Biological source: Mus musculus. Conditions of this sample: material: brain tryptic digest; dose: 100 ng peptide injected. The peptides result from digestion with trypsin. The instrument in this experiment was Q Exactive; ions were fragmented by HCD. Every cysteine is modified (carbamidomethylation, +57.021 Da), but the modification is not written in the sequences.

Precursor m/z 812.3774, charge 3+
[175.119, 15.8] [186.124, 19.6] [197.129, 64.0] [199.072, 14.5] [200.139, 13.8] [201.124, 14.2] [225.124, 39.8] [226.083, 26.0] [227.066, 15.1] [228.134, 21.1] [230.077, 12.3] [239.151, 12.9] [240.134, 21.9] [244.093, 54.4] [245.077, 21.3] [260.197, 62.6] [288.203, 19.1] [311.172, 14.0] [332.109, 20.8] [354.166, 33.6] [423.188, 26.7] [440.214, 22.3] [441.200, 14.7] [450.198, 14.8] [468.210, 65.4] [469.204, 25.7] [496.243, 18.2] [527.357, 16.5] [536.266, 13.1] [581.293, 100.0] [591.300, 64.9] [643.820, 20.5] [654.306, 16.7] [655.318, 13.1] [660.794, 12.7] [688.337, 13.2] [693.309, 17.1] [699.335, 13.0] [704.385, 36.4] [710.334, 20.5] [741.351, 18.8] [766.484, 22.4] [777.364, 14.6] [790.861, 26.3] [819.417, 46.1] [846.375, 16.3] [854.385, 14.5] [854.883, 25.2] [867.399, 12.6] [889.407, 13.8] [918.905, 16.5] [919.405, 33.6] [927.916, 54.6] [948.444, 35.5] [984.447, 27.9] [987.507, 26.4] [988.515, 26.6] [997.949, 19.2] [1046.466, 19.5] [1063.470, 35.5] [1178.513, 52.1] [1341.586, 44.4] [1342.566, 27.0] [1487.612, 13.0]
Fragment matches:
ion	m/z
y2 +IK	260.197
y5 +SED	591.300
y6 +I	704.385
y7 +D	819.417
y8 +E	948.444
y9 +D	1063.470
y10 +D	1178.513
y11 +Y	1341.586
y15²⁺	927.916
y16²⁺ +L	984.447
b2 +[Gln->pyro-Glu]-QL	225.124
b3 +E	354.166
b4 +N	468.210
b5 +L	581.293
b6 +E	710.334
y9-NH3	1046.466
y13-NH3²⁺	790.861
y14-H2O²⁺	854.385
y14-NH3²⁺	854.883
y15-H2O²⁺	918.905
y15-NH3²⁺	919.405
b4-H2O	450.198
b6-NH3	693.309
a2	197.129
a4	440.214
int NL-CO	200.139
int IS	201.124
int EN-H2O	226.083
int DE-H2O	227.066
int NL	228.134
int EN	244.093
int DE	245.077
int SED	332.109
Peptide matches:
1) [Gln->pyro-Glu]-QLENLEQQKYDDEDISEDIK, 99%
Modified residues: cyclisation to pyroglutamate on the N-terminus
Monoisotopic mass: 2434.1024 Da
Error: +3.3 ppm
Measured neutral mass: 2434.110 Da